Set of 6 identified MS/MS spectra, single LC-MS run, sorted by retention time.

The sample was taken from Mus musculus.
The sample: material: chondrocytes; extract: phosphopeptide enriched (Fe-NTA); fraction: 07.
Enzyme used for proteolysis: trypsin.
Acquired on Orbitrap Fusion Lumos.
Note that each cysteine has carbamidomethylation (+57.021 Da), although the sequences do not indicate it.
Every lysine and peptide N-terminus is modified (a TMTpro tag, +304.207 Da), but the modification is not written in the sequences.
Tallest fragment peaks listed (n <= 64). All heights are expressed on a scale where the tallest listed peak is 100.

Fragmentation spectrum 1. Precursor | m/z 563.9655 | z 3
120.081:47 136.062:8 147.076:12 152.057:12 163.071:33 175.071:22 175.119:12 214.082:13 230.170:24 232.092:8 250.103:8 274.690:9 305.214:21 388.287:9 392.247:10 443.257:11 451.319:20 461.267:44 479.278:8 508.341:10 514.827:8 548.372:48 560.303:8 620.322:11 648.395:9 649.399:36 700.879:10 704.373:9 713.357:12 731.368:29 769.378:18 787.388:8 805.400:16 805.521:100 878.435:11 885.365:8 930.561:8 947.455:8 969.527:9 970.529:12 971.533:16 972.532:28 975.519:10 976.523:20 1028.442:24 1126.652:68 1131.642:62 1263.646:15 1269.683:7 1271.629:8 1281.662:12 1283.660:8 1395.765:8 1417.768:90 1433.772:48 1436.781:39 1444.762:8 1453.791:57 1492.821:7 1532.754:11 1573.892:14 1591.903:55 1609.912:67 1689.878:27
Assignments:
y1+ +K: 451.319
y2+ +P: 548.372
y2++: 274.690
y4+ +TR: 805.521
y7+ +PND: 1131.642
b1+ +S: 392.247
b5+: 885.365
b2-H3PO4+: 461.267
b5-H3PO4+: 787.388
precursor+: 1689.878
cleaved tag: 305.214
Rank 1: SS[+79.9663]PNDTRPK (almost certain, 98%)

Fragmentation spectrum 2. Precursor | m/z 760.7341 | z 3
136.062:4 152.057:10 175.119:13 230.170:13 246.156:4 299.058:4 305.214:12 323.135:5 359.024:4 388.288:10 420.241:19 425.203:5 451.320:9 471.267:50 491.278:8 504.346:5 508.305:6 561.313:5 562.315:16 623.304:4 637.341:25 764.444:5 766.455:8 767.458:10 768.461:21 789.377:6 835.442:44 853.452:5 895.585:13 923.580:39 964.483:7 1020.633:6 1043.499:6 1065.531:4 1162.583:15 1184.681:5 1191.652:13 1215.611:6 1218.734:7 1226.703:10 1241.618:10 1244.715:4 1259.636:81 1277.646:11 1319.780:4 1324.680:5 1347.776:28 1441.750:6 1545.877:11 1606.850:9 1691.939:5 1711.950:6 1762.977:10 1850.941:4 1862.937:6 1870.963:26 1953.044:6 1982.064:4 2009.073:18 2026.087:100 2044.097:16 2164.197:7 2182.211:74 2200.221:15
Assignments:
y1+ +R: 175.119
y2+ +A: 246.156
y4+ +PQ: 471.267
b1+ +D: 420.241
b2+ +A: 491.278
b3+ +K: 923.580
b4+ +P: 1020.633
b6+ +PT: 1218.734
b7+ +E: 1347.776
b9+ +PT: 1545.877
y6-H3PO4+: 637.341
y8-H3PO4+: 835.442
y9-H3PO4+: 964.483
y10-H3PO4+: 1065.531
y11-H3PO4+: 1162.583
y12-H3PO4+: 1259.636
y13-H3PO4+: 1691.939
y14-H3PO4+: 1762.977
b9-H2O++: 764.444
b11-H3PO4+: 1711.950
a3+: 895.585
a7+: 1319.780
internal PPTE: 425.203
internal AK: 504.346
internal PPTEPT: 623.304
cleaved tag: 305.214
Rank 1: DAKPPTEPTPS[+79.9663]PQAR (almost certain, 98%)

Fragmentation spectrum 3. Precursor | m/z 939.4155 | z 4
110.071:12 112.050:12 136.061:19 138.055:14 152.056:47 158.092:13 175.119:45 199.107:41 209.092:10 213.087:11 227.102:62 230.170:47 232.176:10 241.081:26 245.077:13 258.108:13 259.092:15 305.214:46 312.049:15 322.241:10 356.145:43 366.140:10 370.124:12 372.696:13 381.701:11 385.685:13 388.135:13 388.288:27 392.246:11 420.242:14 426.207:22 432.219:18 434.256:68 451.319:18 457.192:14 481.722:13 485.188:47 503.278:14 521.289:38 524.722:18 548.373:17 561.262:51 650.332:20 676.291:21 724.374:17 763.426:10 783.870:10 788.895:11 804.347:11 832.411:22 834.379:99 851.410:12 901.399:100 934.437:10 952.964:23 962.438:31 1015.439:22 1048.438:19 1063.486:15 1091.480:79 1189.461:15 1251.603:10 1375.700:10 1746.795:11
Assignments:
y1+ +R: 175.119
y3+ +QE: 432.219
y4+ +E: 561.262
y5+ +D: 676.291
y6+ +Q: 804.347
y7+ +P: 901.399
y8+ +N: 1015.439
y9++ +K: 724.374
y10++ +E: 788.895
y11++ +S: 832.411
b1+ +E: 434.256
b2+ +S: 521.289
b3+ +E: 650.332
b7+: 1189.461
y1-NH3+: 158.092
b2-H2O+: 503.278
b5-H3PO4+: 834.379
b6-H3PO4+: 962.438
b7-H3PO4+: 1091.480
internal EP-CO: 199.107
internal EP-H2O: 209.092
internal EP: 227.102
internal EE-H2O: 241.081
internal DE: 245.077
internal QE: 258.108
internal EE: 259.092
internal EPE: 356.145
internal EEE-H2O: 370.124
internal EEE: 388.135
internal EPEE: 485.188
internal SEKN: 763.426
cleaved tag: 305.214
Rank 1: ESES[+79.9663]DQEPEEEIGM[+15.9949]TSEKNPQDEQER (almost certain, 99%)

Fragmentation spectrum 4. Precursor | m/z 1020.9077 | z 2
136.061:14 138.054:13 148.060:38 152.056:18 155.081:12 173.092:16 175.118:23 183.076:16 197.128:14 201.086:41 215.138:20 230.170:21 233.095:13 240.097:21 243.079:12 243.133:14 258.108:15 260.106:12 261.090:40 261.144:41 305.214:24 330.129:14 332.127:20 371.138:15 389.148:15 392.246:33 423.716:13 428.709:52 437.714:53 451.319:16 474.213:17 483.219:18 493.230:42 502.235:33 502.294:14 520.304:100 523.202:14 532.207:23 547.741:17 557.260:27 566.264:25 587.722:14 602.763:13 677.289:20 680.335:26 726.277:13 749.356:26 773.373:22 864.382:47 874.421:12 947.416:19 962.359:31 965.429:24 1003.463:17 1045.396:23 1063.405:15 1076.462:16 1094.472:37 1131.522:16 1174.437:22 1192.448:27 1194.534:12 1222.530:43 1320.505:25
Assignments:
y1+ +E: 148.060
y2+ +L: 261.144
b1+ +S: 392.246
b2+ +Q: 520.304
b3+ +C: 680.335
b5+ +S[+79.9663]D: 962.359
b6+ +T: 1063.405
b7+ +E: 1192.448
b8+ +Q: 1320.505
y2-H2O+: 243.133
b2-H2O+: 502.294
b4-H3PO4+: 749.356
b5-H3PO4+: 864.382
b6-H3PO4+: 965.429
b6-H2O+: 1045.396
b7-H3PO4+: 1094.472
b7-H2O+: 1174.437
b8-H3PO4+: 1222.530
internal EAE: 330.129
internal MEA: 332.127
internal EQM-H2O: 371.138
internal EQM: 389.148
cleaved tag: 305.214
Rank 1: SQCS[+79.9663]DTEQMEAELE (almost certain, 99%)

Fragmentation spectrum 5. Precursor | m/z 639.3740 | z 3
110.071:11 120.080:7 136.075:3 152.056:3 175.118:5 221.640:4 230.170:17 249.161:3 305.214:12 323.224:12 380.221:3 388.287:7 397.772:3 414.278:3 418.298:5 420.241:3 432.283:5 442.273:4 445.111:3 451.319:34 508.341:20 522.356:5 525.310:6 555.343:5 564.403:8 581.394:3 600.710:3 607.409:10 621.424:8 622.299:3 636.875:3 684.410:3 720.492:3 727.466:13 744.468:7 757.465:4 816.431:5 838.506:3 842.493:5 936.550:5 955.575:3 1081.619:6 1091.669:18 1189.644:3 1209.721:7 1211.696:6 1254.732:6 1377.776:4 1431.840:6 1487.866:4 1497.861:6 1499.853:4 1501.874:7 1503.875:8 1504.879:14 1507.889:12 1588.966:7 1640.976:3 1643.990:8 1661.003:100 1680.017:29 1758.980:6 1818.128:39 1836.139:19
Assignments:
y1+ +K: 451.319
y2+ +L: 564.403
y3+ +Y: 727.466
y4+ +D: 842.493
y5+ +L: 955.575
b2++ +KG: 397.772
b5+ +S[+79.9663]LD: 1189.644
y7-H3PO4+: 1081.619
b3-H3PO4++: 432.283
b5-H3PO4+: 1091.669
b6-H3PO4+: 1254.732
b7-H3PO4++: 684.410
immonium Y: 136.075
cleaved tag: 305.214
Rank 1: KGS[+79.9663]LDYLK (almost certain, 99%)

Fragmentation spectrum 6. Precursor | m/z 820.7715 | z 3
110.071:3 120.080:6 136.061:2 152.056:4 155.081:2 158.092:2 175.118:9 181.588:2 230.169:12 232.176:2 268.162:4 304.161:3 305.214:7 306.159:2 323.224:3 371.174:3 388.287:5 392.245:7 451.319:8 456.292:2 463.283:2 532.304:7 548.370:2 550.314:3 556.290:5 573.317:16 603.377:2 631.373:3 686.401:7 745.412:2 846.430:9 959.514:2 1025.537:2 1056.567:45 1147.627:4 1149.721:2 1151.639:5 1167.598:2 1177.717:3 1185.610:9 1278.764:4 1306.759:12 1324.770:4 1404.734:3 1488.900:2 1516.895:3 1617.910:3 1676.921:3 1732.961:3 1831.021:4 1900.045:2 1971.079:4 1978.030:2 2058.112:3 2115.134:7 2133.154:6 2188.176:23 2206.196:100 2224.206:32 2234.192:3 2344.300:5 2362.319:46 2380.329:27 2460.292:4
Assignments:
y1+ +R: 175.118
y2+ +M: 306.159
y5+ +PGI: 573.317
y6+ +L: 686.401
y7+ +C: 846.430
y8+ +I: 959.514
y9+ +P: 1056.567
y10+ +E: 1185.610
y11+ +K: 1617.910
y13+ +VN: 1831.021
b1+ +S: 392.245
b2+ +A: 463.283
b7+: 1404.734
y1-NH3+: 158.092
y5-NH3+: 556.290
y10-H2O+: 1167.598
y14-H3PO4+: 1900.045
y15-H3PO4+: 1971.079
b3-H3PO4+: 532.304
b4-H3PO4+: 631.373
b5-H3PO4+: 745.412
b6-H3PO4+: 1177.717
b7-H3PO4+: 1306.759
b9-H3PO4+: 1516.895
b10-H3PO4+: 1676.921
precursor+: 2460.292
internal PIC: 371.174
cleaved tag: 305.214
Rank 1: SAS[+79.9663]VNKEPICLPGIMR (almost certain, 99%)